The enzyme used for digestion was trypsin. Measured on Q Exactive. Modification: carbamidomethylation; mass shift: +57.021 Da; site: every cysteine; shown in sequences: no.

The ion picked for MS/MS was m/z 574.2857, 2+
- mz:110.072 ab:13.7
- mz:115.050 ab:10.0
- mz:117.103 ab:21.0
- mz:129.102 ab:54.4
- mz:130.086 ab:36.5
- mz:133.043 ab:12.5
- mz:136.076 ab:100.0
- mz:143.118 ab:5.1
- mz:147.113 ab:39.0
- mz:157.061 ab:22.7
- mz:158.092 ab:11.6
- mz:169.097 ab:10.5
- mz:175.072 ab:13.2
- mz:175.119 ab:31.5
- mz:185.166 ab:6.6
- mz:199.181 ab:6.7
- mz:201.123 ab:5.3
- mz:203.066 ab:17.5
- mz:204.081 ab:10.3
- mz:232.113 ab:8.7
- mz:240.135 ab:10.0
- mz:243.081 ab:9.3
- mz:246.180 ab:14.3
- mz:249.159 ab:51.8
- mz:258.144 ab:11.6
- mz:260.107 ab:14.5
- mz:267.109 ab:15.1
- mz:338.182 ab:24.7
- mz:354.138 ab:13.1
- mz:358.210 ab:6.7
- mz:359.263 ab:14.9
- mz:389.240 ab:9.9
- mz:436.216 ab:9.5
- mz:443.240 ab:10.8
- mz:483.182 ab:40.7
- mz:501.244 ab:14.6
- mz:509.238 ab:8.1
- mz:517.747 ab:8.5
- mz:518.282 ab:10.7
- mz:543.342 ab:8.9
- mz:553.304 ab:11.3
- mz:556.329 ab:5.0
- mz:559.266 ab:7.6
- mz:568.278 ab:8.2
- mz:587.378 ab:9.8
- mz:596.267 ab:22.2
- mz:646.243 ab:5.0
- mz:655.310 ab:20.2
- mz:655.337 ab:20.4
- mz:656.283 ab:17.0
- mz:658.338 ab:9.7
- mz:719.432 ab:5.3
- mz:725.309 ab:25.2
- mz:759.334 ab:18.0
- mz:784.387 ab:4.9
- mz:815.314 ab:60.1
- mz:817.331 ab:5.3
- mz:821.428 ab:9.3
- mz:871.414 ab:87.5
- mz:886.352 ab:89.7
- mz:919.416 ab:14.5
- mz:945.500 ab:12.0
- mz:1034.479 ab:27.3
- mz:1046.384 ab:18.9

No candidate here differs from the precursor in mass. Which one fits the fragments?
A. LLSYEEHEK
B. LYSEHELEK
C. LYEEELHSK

LYSEHELEK, listed as B.

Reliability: 0.99
Peaks accounted for: y(1) = 147.11, y(3) = 389.24, y(4) = 518.28, y(5) = 655.34, y(6) = 784.39, y(7) = 871.41, y(7)++ = 436.22, y(8) = 1034.48, y(8)++ = 517.75, b(6) = 759.33, y(1)-H2O = 129.10, y(1)-NH3 = 130.09, y(2)-H2O = 258.14, y(8)-NH3++ = 509.24, a(2) = 249.16, int. SEH = 354.14, int. SEHE = 483.18, H immonium = 110.07, Y immonium = 136.08